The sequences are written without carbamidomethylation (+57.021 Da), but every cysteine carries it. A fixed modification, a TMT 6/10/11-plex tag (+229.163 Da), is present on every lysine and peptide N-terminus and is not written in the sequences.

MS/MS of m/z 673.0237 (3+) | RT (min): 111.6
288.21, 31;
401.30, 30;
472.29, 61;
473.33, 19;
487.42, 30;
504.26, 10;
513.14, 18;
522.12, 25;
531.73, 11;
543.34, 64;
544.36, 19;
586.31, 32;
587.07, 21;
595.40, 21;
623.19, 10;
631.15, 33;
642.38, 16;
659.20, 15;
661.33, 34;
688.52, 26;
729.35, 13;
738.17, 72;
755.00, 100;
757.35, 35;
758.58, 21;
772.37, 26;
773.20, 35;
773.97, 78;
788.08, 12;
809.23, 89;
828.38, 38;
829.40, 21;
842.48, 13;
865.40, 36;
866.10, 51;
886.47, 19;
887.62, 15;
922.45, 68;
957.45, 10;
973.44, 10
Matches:
* ENWLNSSEADVAALIR (0.99)
Theoretical neutral mass: 2016.0479 Da | Mass error: +0.7 ppm | Share of listed intensity explained: 65% | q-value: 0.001 | Protein: Phycobilisome linker polypeptide (cpcC, B1X535) | Residues: 21-36 | Order taken from the database: E1-W3
Matched peaks:
288.21: y2
401.30: y3
472.29: y4
473.33: y4 iso1
487.42: b6 2+
543.34: y5
544.36: y5 iso1
586.31: b8-H2O 2+
595.40: b8 2+
623.19: y12 2+
642.38: y6
659.20: b3
688.52: b10 2+
738.17: b11 2+
757.35: y7
772.37: b4
773.20: y14 2+ or b12 2+
809.23: b13 2+
828.38: y8
829.40: y8 iso1
865.40: b14 2+
886.47: b5
922.45: b15 2+
957.45: y9
973.44: b6

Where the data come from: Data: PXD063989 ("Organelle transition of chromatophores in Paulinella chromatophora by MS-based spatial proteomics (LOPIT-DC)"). Organism: Paulinella chromatophora. Recorded for this sample: material: cells; channels: 10 differential centrifugation fractions plus whole cell lysate. The proteins underwent trypsin digestion. Acquisition: CID on Orbitrap Fusion Lumos. Low-resolution MS/MS; allow 0.5 m/z on fragment masses.